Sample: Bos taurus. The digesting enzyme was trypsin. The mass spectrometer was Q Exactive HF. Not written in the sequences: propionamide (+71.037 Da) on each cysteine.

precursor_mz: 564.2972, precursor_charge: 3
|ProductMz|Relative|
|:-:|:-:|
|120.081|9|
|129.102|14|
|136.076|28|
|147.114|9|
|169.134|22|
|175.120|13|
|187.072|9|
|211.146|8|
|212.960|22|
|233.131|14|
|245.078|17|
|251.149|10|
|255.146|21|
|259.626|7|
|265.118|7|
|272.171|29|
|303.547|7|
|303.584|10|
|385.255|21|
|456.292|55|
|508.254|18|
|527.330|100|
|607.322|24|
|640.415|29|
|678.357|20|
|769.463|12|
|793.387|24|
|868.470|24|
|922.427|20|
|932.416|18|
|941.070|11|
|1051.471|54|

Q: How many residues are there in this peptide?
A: It contains 15 residues.

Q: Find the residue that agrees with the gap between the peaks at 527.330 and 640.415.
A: A gap of 113.085 fits leucine or isoleucine (L/I), residue mass 113.084.

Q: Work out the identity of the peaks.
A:
m/z 175.120: y1
m/z 272.171: y2
m/z 385.255: y3
m/z 456.292: y4
m/z 527.330: y5
m/z 640.415: y6
m/z 769.463: y7
m/z 251.149: b2
m/z 508.254: b4
m/z 607.322: b5
m/z 678.357: b6
m/z 793.387: b7
m/z 922.427: b8
m/z 1051.471: b9
m/z 255.146: y2-NH3
m/z 187.072: int. AD
m/z 211.146: int. LP
m/z 245.078: int. DE

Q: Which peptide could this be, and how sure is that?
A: HLQEVADEEIAALPR, 0.99

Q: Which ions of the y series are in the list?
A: y1, y2, y3, y4, y5, y6 and y7.

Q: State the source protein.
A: Small ribosomal subunit protein uS14m (MRPS14, Q6B860), residues 66 to 80.

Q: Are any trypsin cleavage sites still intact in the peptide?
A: No.

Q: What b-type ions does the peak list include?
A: b2, b4, b5, b6, b7, b8 and b9.